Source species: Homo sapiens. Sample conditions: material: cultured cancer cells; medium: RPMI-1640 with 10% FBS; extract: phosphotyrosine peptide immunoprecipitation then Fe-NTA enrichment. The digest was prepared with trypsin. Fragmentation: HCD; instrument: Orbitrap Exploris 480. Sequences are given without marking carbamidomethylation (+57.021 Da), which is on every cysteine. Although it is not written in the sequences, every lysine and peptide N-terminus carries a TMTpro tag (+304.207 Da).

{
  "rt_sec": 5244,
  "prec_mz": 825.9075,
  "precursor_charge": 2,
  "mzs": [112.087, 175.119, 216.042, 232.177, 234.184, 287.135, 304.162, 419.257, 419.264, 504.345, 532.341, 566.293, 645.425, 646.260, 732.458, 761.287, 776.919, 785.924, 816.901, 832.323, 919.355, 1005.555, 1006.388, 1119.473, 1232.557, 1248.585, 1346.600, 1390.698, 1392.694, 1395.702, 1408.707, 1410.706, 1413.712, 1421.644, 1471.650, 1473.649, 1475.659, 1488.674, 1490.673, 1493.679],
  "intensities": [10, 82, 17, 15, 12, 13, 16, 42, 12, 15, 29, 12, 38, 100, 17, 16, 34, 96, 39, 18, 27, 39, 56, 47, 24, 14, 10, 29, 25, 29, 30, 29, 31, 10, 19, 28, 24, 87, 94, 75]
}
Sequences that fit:
1) NILSSADY[Phospho]VER, 99%
Modified residues: phosphorylation on Y8
Chemical formula: C62[13C]7H113N16[15N]2O26P
Intensity explained: 51%
Source protein: Syntaxin-4 (STX4, Q12846)
Location: 244-254
Taxon: Homo sapiens
Interpreted peaks: [(112.087, "imm R-NH3"), (175.119, "y(1)"), (216.042, "imm Y(ph)"), (287.135, "y(2)-NH3"), (304.162, "y(2)"), (419.257, "b(1)"), (504.345, "a(2)"), (532.341, "b(2)"), (645.425, "b(3)"), (646.260, "y(4)"), (732.458, "b(4)"), (761.287, "y(5)"), (776.919, "p-H3PO4++"), (816.901, "p-H2O++"), (832.323, "y(6)"), (919.355, "y(7)"), (1005.555, "b(7)"), (1006.388, "y(8)"), (1119.473, "y(9)"), (1232.557, "y(10)"), (1248.585, "b(8)")]